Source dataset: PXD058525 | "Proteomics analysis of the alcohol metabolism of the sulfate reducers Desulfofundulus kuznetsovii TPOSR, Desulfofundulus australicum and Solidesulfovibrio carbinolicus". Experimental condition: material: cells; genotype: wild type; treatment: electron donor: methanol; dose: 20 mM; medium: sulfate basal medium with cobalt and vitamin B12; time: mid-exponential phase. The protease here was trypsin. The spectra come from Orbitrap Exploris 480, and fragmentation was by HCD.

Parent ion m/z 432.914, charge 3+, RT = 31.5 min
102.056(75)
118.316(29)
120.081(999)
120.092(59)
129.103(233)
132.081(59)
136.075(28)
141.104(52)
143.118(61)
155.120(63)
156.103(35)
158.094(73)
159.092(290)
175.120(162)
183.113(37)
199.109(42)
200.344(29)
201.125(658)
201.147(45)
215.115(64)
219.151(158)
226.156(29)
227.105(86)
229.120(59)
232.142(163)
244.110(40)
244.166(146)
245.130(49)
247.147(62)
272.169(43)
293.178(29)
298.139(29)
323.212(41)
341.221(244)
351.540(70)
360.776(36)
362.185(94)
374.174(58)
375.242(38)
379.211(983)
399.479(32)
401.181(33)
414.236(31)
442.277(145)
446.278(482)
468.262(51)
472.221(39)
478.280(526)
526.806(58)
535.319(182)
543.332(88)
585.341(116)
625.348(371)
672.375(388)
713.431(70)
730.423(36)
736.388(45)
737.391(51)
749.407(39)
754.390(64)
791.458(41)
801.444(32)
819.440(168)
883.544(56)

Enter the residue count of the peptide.
11 amino acid residues.

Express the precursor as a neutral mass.
1295.720 Da, calculated as (m/z − 1.00728) × 3.

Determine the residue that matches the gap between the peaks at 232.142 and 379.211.
Observed 147.069, residue mass 147.068, matched to phenylalanine (F).

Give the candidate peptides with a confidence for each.
KFVAPEFVFGR [90%]

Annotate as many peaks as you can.
120.081,immonium F
379.211,y3
478.280,y4
446.278,b4
672.375,b6
625.348,y5
819.440,b7
232.142,y2
175.120,y1
219.151,internal-FV-CO
362.185,y3-NH3
543.332,b5
227.105,internal-PE
102.056,immonium E
158.094,y1-NH3
754.390,y6
215.115,y2-NH3
247.147,internal-FV
374.174,internal-PEF
736.388,y6-H2O
272.169,b5++
199.109,internal-PE-CO
375.242,b3
298.139,internal-APE

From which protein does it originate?
Alcohol dehydrogenase (C3Y92_10025, A0A4P6HLS0, Solidesulfovibrio carbinolicus), residues 11 to 21.

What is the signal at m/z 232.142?
m/z 232.142 corresponds to y2, i.e. the last 2 residues (GR), charge 1+.